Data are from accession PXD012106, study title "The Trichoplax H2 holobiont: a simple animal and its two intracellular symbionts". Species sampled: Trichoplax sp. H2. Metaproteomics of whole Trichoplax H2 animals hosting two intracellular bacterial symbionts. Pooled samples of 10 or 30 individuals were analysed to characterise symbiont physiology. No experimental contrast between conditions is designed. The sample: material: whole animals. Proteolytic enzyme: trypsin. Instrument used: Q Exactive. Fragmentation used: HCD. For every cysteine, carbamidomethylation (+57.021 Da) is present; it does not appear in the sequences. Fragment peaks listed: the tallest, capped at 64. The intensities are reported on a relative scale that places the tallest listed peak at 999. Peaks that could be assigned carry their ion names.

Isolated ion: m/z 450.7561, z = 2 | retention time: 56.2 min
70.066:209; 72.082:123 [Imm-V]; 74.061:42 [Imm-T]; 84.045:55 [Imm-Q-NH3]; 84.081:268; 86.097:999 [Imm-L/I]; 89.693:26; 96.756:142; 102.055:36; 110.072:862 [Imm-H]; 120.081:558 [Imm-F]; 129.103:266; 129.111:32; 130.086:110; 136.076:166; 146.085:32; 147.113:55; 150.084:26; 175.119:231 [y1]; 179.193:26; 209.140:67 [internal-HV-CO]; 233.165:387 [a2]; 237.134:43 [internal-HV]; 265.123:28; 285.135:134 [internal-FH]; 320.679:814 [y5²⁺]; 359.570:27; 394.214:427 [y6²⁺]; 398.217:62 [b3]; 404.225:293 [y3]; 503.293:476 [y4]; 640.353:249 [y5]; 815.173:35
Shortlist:
#1 IFHVQTR (98%)
Backbone bonds with an ion: 5 of 6 | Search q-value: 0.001 | From protein: Uncharacterized protein (TRIADDRAFT_60571, B3S8K5) | Neutral mass: 899.498 Da | Order not shown by the fragments: Q5-T6